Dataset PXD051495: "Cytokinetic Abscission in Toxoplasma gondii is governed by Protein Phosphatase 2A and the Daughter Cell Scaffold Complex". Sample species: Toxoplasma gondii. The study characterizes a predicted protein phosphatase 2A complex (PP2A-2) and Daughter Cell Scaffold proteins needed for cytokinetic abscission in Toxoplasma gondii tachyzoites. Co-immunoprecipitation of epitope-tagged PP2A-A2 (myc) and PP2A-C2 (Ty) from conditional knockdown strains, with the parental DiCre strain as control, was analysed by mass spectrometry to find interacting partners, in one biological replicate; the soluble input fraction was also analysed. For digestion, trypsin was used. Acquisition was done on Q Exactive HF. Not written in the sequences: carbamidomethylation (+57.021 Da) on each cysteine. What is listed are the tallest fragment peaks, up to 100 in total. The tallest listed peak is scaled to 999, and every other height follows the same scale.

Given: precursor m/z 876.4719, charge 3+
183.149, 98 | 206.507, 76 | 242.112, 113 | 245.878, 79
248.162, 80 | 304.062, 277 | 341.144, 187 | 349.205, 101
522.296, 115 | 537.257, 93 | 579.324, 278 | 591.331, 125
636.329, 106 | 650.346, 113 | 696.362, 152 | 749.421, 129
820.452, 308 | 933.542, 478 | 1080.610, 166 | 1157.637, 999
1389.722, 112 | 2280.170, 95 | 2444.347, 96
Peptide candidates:
  LPPDVQVALFSATMPQDILELTTK (prob. 90%)
Error: +0.4 ppm; Cleavages seen: 11 of 23; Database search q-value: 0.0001; Measured neutral mass: 2626.394 Da; Order taken from the database: L1-V5, S11-A12, T13-M14, P15-L19, E20-L21, T23-K24
Peak annotations: 183.149 is a2; 248.162 is y2; 341.144 is internal-PQD; 349.205 is y3; 522.296 is b5; 579.324 is y10++; 591.331 is y5; 636.329 is y11-NH3++; 650.346 is b6; 749.421 is b7; 820.452 is b8; 933.542 is b9; 1080.610 is b10; 1157.637 is y10; 1389.722 is y12